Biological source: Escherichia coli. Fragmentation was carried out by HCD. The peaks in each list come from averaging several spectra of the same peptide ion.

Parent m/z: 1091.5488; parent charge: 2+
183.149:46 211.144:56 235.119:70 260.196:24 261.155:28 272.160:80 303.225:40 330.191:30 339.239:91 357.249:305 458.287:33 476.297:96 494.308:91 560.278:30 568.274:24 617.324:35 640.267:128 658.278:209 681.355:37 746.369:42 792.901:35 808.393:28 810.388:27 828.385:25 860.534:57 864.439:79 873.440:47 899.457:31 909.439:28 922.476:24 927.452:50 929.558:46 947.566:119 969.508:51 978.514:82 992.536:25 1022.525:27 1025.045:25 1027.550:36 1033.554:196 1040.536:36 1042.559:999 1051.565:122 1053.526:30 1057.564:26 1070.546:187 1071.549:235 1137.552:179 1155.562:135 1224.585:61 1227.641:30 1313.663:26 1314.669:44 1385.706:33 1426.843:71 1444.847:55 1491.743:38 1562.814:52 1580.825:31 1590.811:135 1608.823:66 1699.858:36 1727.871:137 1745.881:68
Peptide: ERQEDGLVLDS[Phospho]PGLVHPLK
Est. probability: 0.99
Could also be: none
Mods: phosphorylation on S11
Formula: C92H153N26O33P
Calculated monoisotopic mass: 2181.0831 Da
Share of listed intensity explained: 62%
Bonds covered: 9 of 18
Source protein: Putrescine transport ATP-binding protein PotG (potG, P31134)
Fragment annotation: 260.196 (y2), 357.249 (y3), 494.308 (y4), 860.534 (y8), 658.278 (b5), 828.385 (b7), 927.452 (b8), 1040.536 (b9), 1155.562 (b10), 339.239 (y3-H2O), 476.297 (y4-H2O), 929.558 (y9-H3PO4), 1426.843 (y14-H3PO4), 640.267 (b5-H2O), 909.439 (b8-H2O), 1022.525 (b9-H2O), 1137.552 (b10-H2O), 1224.585 (b11-H3PO4), 1491.743 (b14-H3PO4), 746.369 (b14-H3PO4++), 1590.811 (b15-H3PO4), 1727.871 (b16-H3PO4), 864.439 (b16-H3PO4++), 969.508 (b18-H3PO4++), 899.457 (a8), 1042.559 (p-H3PO4++), 183.149 (int. PL-CO), 211.144 (int. PL), 235.119 (int. HP)